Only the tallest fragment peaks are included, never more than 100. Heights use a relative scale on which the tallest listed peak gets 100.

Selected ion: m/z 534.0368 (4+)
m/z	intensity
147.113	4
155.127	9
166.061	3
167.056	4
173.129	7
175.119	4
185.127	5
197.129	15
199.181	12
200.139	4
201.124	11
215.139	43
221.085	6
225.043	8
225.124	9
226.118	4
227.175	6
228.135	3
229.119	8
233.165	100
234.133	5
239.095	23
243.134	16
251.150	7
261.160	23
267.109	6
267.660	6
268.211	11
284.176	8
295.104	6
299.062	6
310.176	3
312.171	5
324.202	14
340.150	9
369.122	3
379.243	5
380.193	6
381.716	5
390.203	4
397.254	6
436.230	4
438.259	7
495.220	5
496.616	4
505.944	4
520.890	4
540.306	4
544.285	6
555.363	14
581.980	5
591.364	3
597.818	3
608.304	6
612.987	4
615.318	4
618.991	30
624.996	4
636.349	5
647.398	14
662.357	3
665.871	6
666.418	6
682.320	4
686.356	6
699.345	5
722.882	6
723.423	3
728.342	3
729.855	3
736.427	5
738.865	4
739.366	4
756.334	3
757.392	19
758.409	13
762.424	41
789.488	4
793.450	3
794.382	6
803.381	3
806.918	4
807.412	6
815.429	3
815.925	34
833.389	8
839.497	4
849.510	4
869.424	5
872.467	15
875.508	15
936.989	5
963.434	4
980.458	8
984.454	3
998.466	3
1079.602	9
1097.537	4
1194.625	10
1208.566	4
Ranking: {"FIELDANK(+8.01)DGFIDLHELK(+8.01)": "very strong"}
Modified residues: a heavy SILAC label on K8 and a heavy SILAC label on K18
Share of listed intensity explained: 58%
Source protein: Fimbrin (Fim, O61604)
Protein positions: 23-40
Organism: Drosophila melanogaster
Neutral mass: 2132.118 Da
Ion assignments: a2 = 233.17 | int(IE-28) = 215.14 | y6 = 762.42 | y14^2+ = 815.93 | b2 = 261.16 | int(IE) = 243.13 | y15^2+ = 872.47 | y7 = 875.51 | y5 = 647.40 | y5^2+ = 324.20 | y13^2+ = 758.41 | y2 = 268.21 | int(LD-28) = 201.12 | y10 = 1194.63 | y1 = 155.13 | int(IE-18) = 225.12 | y9 = 1079.60 | int(LD) = 229.12 | y7^2+ = 438.26 | int(LH) = 251.15 | y3 = 397.25 | y4^2+ = 267.66 | y14-17^2+ = 807.41 | y11^2+ = 665.87 | y14^3+ = 544.29 | int(LHE) = 380.19 | int(HE) = 267.11 | b12^2+ = 686.36 | y3-18 = 379.24 | int(DLHE) = 495.22 | y15^3+ = 581.98 | y6^2+ = 381.72 | y16^2+ = 936.99 | b3 = 390.20 | y13^3+ = 505.94 | y9^2+ = 540.31 | y16^3+ = 625.00 | y14-18^2+ = 806.92 | y10^2+ = 597.82

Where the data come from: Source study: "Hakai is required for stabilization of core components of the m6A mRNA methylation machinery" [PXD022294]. The sample was obtained from Drosophila melanogaster. Recorded for this sample: strain: S2R+; material: cells; silac mix: Hakai knockdown (heavy) vs lacZ control knockdown (light), forward. The digest was prepared with trypsin. Run on Q Exactive Plus, fragmented with HCD.